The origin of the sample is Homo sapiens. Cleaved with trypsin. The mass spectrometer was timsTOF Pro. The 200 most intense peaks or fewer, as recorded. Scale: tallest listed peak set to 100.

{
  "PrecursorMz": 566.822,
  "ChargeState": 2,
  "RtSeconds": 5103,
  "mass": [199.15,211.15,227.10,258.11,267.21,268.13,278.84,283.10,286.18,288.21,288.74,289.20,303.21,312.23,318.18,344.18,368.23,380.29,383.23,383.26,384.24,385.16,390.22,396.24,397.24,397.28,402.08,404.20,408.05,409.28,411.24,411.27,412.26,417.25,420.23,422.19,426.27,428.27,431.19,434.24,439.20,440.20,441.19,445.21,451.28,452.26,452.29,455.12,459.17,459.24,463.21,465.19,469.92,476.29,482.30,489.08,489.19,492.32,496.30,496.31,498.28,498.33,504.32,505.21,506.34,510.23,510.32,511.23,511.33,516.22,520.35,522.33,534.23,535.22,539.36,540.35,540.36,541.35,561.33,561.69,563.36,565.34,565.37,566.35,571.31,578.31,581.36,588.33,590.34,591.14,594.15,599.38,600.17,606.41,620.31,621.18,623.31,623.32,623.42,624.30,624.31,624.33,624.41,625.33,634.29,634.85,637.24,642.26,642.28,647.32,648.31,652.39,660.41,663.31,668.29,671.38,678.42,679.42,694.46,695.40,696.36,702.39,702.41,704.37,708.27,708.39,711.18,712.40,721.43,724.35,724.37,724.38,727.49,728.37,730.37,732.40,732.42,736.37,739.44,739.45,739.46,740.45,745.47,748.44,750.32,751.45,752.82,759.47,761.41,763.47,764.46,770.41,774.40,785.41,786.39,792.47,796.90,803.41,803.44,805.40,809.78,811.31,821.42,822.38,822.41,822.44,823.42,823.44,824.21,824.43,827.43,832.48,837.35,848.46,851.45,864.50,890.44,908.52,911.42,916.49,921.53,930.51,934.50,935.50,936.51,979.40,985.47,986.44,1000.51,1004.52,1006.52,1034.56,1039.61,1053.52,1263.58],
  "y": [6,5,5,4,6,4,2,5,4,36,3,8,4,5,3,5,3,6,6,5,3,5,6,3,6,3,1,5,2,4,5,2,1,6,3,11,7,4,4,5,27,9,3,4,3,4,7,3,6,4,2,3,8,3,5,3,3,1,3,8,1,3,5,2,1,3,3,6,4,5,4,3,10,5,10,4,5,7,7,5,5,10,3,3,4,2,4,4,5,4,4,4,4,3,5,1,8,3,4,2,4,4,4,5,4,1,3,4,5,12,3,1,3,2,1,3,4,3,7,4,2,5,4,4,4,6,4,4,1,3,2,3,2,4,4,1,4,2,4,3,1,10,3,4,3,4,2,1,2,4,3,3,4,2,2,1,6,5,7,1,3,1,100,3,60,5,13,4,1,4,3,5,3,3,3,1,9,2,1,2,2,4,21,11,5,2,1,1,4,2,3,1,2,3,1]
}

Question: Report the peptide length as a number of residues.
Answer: Number of residues: 10.

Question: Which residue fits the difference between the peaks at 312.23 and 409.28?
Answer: A difference of 97.05 is observed; it matches proline (P), residue mass 97.05.

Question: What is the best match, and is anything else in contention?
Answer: VVLPTLAC(+47.98)LR
Confidence in the match: 85%

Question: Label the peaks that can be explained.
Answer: 821.42 y7, 822.41 y7 M+1, 288.21 y2, 439.20 y3, 934.50 y8, 823.42 y7 M+2, 935.50 y8 M+1, 534.23 int. PTLAC(+47.98), 440.20 y3 M+1, 623.31 y5, 694.46 b7, 199.15 b2, 383.23 int. PTLA, 803.41 y7-H2O, 936.51 y8 M+2, 312.23 b3, 824.43 y7 M+3, 286.18 int. TLA, 409.28 b4, 623.42 b6, 459.24 y8-NH3^2+, 510.32 b5, 384.24 int. PTLA M+1, 510.23 y4, 827.43 b8-H2O, 916.49 y8-H2O, 724.37 y6, 492.32 b5-H2O

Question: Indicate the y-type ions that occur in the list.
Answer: y2, y3, y4, y5, y6, y7 and y8.

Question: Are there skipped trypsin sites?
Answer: Missed sites: 0.